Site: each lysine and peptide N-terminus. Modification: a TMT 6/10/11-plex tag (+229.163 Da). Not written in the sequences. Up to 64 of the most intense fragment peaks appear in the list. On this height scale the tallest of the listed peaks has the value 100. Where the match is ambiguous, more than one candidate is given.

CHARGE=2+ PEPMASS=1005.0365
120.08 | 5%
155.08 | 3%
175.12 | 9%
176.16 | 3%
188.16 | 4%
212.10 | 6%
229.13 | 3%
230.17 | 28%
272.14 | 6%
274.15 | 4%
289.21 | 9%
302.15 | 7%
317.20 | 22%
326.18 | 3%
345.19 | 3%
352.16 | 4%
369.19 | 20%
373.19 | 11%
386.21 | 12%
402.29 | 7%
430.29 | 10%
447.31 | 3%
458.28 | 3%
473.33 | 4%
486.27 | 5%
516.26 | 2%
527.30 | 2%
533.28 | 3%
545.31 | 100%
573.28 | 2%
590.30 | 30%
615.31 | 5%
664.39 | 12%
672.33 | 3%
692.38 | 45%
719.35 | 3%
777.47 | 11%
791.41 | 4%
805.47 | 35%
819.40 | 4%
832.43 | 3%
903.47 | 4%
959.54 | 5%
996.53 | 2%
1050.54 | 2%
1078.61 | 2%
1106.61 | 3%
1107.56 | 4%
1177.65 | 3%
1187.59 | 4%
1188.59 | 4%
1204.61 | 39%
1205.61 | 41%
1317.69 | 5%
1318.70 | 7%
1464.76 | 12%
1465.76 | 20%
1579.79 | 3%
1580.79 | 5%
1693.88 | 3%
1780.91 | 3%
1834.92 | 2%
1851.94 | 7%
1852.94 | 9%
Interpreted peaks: immonium F (120.08); int(PG) (155.08); y1 (175.12); int(PN) (212.10); tag ion (230.17); y2-NH3 (272.14); a1 (289.21); int(PGF) (302.15); b1 (317.20); y3-NH3 (369.19); int(PGFA) (373.19); y3 (386.21); a2 (402.29); b2 (430.29); int(PGFAL) (486.27); y4-NH3 (516.26); b3-H2O (527.30); y4 (533.28); b3 (545.31); y5-NH3 (573.28); y5 (590.30); int(PGFALE) (615.31); a4 (664.39); b4 (692.38); y6 (719.35); a5 (777.47); b5 (805.47); y7 (832.43); y8 (903.47); b7 (959.54); parent-NH3(2+) (996.53); y9 (1050.54); a8 (1078.61); b8 (1106.61); y10 (1107.56); b9 (1177.65); y11-NH3 (1187.59); y11-NH3 isotope (1188.59); y11 (1204.61); y11 isotope (1205.61); y12 (1317.69); y12 isotope (1318.70); y13 (1464.76); y13 isotope (1465.76); y14 (1579.79); y14 isotope (1580.79)
Rank 1: SLDFLPGFALEGFPNR
Confidence: 0.99
Not ruled out: none
Modified residues: only the fixed ones | Molecular formula: C92[13C]4H142N21[15N]O25 | Calculated monoisotopic mass: 2008.0621 Da | Precursor error: -1.8 ppm | Bonds covered: 14 of 15 | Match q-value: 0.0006 | Measured neutral mass: 2008.058 Da | Order not fixed by the main ion series: P14-N15

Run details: The sample under study is from Drosophila melanogaster. Sample conditions: run type: fraction series; strain: w1118; material: thorax (skeletal muscle), male; mixed conditions: age 1 week and 8 weeks; fraction: 7. Protease for the digest: trypsin. For these measurements the instrument was Orbitrap Fusion and fragmentation was done by HCD.